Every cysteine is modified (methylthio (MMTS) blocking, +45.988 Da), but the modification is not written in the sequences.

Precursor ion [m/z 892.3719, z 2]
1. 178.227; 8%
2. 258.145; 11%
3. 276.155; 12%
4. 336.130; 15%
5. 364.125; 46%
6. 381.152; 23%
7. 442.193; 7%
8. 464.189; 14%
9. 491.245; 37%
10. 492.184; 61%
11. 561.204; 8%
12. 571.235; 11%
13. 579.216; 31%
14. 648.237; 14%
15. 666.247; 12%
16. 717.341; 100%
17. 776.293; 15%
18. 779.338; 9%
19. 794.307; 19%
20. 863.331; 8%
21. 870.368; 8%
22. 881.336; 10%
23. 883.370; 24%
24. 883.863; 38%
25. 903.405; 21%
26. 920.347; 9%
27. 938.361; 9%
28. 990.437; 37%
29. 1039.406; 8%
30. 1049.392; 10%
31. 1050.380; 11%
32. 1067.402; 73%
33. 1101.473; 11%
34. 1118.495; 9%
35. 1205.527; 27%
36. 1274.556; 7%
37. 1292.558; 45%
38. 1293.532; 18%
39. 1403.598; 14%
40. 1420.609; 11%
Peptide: (pyro)-QDHQSSQSGEPESQEK
Confidence: 0.99
Lower-ranked matches: none in contention
Elemental formula: C70H106N22O33
Fragment assignments:
mz,ion
258.15,y2-H2O
276.16,y2
336.13,a3
364.13,b3
381.15,internal DHQ
442.19,internal PESQ
464.19,a4
491.25,y4
492.18,b4
561.20,b5-H2O
571.24,internal PESQE
579.22,b5
648.24,b6-H2O
666.25,b6
717.34,y6
776.29,b7-H2O
779.34,y14^2
794.31,b7
863.33,b8-H2O
881.34,b8
883.37,prec-H2O^2
883.86,prec-NH3^2
903.41,y8
920.35,b9-H2O
938.36,b9
990.44,y9
1039.41,a10
1049.39,b10-H2O
1050.38,b10-NH3
1067.40,b10
1101.47,y10-NH3
1118.50,y10
1205.53,y11
1274.56,y12-H2O
1292.56,y12
1403.60,y13-NH3
1420.61,y13

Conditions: Taxonomy: Mus musculus. The study asks how Fgf/Erk signalling inhibition in mouse trophoblast stem cells turns the repressor Erf into a partner of the NCoR1/2 co-repressor complex to drive differentiation. Flag-tagged Erf or Tbl1x was pulled down from nuclear extracts of PD0325901-treated cells and interactors were identified by mass spectrometry. These two runs are Tbl1x-3xFlag pull-downs after PD treatment. Recorded for this sample: strain: TSGFP trophoblast stem cell line; material: trophoblast stem cells; genotype: Tbl1x-3xFlag overexpression; treatment: PD0325901; dose: 3 µM; extract: anti-FLAG co-immunoprecipitation of nuclear extract, on-bead digest; method: Orbitrap Fusion Lumos. The sample was digested using trypsin. Fragmentation was carried out by HCD.